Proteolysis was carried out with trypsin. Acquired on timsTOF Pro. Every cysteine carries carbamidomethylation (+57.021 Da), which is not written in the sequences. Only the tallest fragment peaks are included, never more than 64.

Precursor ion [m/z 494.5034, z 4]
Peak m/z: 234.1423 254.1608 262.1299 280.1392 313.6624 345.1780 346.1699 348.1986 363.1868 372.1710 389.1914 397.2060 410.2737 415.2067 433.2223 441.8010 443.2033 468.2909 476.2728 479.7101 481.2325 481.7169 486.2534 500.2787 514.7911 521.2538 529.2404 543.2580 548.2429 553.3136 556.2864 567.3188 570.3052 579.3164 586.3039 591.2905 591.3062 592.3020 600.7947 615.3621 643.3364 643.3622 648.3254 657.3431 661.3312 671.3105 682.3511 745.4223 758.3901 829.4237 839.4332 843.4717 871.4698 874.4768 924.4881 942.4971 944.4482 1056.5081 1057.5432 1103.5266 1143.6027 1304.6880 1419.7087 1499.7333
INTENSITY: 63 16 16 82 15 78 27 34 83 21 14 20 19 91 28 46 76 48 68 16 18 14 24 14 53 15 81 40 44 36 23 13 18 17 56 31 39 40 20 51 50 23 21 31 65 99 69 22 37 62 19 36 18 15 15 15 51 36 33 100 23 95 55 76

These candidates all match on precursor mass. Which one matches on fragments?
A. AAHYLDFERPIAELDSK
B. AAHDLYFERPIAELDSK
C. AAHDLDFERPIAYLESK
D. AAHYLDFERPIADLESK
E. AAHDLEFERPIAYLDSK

The answer is AAHYLDFERPIADLESK, option D. Ion matches (b and y): 13 for A, 10 for B, 5 for C, 16 for D and 2 for E.

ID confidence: 99%
Fragment ions: y2 (234.1423), RP internal (254.1608), b3-H2O (262.1299), b3 (280.1392), y3-H2O (345.1780), y3 (363.1868), PIAD internal (397.2060), a4 (415.2067), FER internal (433.2223), b4 (443.2033), y4 (476.2728), y9++ (514.7911), HYLD internal (529.2404), b9-H2O++ (543.2580), DFER internal (548.2429), b5 (556.2864), y10-H2O++ (570.3052), y10++ (579.3164), y5 (591.3062), b10++ (600.7947), b11-H2O++ (648.3254), b11++ (657.3431), b6 (671.3105), y7-NH3 (758.3901), y14-H2O++ (839.4332), b9 (1103.5266), y11 (1304.6880), y12 (1419.7087), b13 (1499.7333)